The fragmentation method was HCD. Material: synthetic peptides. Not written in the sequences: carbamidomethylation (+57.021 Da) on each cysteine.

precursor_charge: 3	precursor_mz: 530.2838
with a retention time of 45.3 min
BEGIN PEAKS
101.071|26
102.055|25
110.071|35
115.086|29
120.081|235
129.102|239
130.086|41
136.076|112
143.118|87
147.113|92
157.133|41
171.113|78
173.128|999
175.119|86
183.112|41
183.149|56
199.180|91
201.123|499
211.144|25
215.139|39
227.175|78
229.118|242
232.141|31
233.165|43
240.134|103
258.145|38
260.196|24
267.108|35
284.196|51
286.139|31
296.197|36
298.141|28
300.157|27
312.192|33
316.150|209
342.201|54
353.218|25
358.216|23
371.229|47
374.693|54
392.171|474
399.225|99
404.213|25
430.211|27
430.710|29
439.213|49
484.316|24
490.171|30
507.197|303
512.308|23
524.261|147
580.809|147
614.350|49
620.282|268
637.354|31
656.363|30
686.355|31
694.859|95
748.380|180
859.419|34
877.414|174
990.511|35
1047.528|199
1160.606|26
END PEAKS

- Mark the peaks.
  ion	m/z
y1 +R	175.119
y2 +G	232.141
y3 +C	392.171
y4 +D	507.197
y5 +L	620.282
y6 +K	748.380
y6^2	374.693
y7 +E	877.414
y7^2	439.213
y8 +L	990.511
y9 +G	1047.528
y9^2	524.261
y10 +L	1160.606
y10^2	580.809
y11^2 +L	637.354
y12^2 +D	694.859
b2 +SL	201.123
b3 +D	316.150
y4-17	490.171
y7-18^2	430.211
y12-17^2	686.355
b2-18	183.112
b3-18	298.141
a2	173.128
int. LG-28	143.118
int. LG	171.113
int. LL-28	199.180
int. LL	227.175
int. LD	229.118
int. EK-18	240.134
int. EK	258.145
int. LLG	284.196
int. GLE	300.157
int. LDL	342.201
int. LEK-18	353.218
int. LEK	371.229
int. DLLG	399.225
int. LEKL	484.316
immonium E	102.055
y7-18^2+i	430.710

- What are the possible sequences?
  {"SLDLLGLEKLDCGR": 0.99}

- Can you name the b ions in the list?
  b2 and b3.